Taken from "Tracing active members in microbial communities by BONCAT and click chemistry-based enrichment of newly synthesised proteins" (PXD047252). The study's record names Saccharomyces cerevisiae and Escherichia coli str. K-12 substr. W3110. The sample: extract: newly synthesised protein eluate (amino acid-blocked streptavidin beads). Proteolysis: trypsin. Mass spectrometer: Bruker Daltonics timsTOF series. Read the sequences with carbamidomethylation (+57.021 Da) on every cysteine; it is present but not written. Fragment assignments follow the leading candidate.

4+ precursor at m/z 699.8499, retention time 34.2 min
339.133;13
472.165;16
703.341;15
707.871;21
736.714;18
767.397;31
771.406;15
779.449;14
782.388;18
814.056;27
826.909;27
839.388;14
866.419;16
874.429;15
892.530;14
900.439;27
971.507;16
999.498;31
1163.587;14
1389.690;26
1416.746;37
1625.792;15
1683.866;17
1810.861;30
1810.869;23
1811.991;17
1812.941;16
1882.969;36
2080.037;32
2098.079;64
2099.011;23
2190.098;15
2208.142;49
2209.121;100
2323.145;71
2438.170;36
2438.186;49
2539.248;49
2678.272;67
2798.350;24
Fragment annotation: 767.40 (y7), 1416.75 (y13), 1882.97 (y17), 999.50 (y18++ +D), 2208.14 (y20 +PI), 736.71 (y20+++), 2323.15 (y21 +D), 2438.19 (y22 +D), 2539.25 (y23 +T), 2190.10 (y20-H2O)
Leading candidate: VGTTDDPIDSLEHHAEIAKDGSFTIK (75%)
Observed mass: 2795.370 Da